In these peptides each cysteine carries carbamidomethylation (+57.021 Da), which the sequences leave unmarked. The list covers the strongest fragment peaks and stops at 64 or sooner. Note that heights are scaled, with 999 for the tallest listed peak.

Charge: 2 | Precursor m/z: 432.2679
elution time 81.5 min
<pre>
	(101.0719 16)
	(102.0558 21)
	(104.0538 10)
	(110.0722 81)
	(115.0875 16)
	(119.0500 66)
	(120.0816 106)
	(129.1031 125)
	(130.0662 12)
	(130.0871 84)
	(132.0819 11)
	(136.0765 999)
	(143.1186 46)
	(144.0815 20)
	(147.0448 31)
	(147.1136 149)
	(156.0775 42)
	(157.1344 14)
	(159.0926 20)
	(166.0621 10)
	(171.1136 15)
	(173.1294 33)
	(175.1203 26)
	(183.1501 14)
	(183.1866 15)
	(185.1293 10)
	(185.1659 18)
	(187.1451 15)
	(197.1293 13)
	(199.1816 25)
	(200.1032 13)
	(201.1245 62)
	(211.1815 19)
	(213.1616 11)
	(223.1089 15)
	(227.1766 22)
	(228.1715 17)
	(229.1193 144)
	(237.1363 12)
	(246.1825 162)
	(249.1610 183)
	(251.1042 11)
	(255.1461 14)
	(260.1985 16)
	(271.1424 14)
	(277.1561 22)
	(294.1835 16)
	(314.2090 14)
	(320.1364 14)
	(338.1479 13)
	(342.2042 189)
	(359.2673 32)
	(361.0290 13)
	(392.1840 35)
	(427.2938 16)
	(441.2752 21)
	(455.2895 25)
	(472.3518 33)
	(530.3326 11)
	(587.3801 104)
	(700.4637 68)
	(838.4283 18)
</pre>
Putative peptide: YLDIIVK (fair); alternatively YLDLIVK (speculative)
The sequence fits with Ile and with Leu.
Observed mass: 862.521 Da
Assignments for the first candidate:
* 129.1031 = y1-H2O
* 130.0871 = y1-NH3
* 136.0765 = imm(Y)
* 147.1136 = y1
* 185.1659 = IV-CO internal
* 199.1816 = II-CO internal
* 201.1245 = LD-CO internal
* 213.1616 = IV internal
* 227.1766 = II internal
* 228.1715 = y2-H2O
* 229.1193 = LD internal
* 246.1825 = y2
* 249.1610 = a2
* 277.1561 = b2
* 342.2042 = LDI internal
* 359.2673 = y3
* 392.1840 = b3
* 441.2752 = DIIV internal
* 455.2895 = LDII internal
* 472.3518 = y4
* 587.3801 = y5
* 700.4637 = y6

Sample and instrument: The sample originates from Candida albicans. The sample: material: isolated mitochondria; extract: FASP trypsin digest. Protease for the digest: trypsin. Spectra from LTQ Orbitrap Elite, fragmentation method HCD.